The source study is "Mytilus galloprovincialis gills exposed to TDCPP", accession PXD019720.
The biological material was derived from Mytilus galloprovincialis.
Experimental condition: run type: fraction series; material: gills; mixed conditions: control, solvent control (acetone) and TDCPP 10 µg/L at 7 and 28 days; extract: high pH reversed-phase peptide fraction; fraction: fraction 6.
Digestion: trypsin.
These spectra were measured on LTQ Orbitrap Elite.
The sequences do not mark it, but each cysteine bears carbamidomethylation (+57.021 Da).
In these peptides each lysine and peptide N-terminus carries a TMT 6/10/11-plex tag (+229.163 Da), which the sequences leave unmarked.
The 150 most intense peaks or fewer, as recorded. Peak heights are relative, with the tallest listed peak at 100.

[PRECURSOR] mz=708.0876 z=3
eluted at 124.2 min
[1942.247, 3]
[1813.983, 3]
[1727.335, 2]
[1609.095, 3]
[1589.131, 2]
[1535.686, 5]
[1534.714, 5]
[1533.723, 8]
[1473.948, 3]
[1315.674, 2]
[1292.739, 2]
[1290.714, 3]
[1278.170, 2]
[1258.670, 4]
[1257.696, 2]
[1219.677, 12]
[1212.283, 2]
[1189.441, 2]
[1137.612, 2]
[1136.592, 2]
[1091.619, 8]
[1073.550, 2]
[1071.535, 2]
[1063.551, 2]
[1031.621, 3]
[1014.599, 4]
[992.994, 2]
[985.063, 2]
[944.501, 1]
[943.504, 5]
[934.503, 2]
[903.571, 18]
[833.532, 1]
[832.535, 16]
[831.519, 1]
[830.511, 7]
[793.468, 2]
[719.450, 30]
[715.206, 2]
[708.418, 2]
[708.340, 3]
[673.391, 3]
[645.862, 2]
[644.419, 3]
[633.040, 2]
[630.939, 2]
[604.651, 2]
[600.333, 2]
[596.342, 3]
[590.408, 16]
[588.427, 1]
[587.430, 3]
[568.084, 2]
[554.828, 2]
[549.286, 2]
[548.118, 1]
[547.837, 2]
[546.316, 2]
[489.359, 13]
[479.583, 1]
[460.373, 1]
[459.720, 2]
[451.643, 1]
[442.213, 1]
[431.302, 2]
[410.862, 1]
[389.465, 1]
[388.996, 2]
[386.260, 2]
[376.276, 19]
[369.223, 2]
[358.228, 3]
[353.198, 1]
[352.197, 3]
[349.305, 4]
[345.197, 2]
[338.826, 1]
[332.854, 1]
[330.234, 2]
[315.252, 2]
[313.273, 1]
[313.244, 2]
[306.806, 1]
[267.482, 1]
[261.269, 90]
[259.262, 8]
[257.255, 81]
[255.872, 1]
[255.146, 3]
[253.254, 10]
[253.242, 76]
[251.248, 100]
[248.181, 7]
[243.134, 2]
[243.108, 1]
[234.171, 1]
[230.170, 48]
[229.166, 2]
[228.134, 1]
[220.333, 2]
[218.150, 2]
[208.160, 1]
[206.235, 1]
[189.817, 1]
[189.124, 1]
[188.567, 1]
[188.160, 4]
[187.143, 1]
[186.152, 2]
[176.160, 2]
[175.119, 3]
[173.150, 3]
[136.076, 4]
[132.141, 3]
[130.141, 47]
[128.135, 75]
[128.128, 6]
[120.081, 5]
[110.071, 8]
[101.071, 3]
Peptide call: QKDFNQAIETLK (99%)
Monoisotopic mass: 2121.2402 Da
Explained intensity: 38%
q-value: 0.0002
Organism: Mytilus galloprovincialis
Neutral mass: 2121.241 Da
Peak identities: 376.276 [y1] | 489.359 [y2] | 590.408 [y3] | 719.450 [y4] | 832.535 [y5] | 903.571 [y6] | 1031.621 [y7] | 1292.739 [y9] | 358.228 [b1] | 830.511 [b3] | 1091.619 [b5] | 546.316 [b5(2+)] | 1219.677 [b6] | 1290.714 [b7] | 645.862 [b7(2+)] | 1014.599 [y7-NH3] | 330.234 [a1] | 101.071 [imm(Q)] | 120.081 [imm(F)] | 230.170 [tag ion] | 128.128 [reporter] | 128.135 [reporter] | 130.141 [reporter] | 831.519 [b3 13C] | 833.532 [y5 13C]